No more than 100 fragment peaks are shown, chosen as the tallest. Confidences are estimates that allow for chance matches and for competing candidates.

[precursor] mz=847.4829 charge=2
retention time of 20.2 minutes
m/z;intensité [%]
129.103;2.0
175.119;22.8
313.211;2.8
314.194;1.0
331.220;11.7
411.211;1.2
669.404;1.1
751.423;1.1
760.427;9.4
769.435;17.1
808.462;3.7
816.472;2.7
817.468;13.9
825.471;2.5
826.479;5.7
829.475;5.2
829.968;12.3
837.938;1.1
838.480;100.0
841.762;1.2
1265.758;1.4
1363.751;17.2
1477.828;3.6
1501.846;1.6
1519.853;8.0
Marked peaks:
m/z 175.119: y1
m/z 313.211: y2-H2O
m/z 314.194: y2-NH3
m/z 331.220: y2
m/z 751.423: b13-H2O++
m/z 760.427: b13++
m/z 838.480: p-H2O++
m/z 1363.751: b12
m/z 1501.846: b13-H2O
m/z 1519.853: b13
Best candidate: TFHGQPLRVLVDRR 60%; alternatively something unlisted 40%
Precursor neutral mass: 1692.951 Da

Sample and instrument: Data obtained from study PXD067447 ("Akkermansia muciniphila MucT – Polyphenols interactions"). The sample originates from Akkermansia muciniphila ATCC BAA-835. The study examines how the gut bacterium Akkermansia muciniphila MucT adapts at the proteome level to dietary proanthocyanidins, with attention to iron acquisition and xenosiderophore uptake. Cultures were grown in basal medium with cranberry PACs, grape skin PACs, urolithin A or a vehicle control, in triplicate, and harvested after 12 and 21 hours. Recorded for this sample: strain: MucT (ATCC BAA-835); material: cells; medium: basal medium; treatment: vehicle control; time: 12 h. The enzyme used for digestion was trypsin. For these measurements the instrument was Orbitrap Exploris 480 and fragmentation was done by HCD.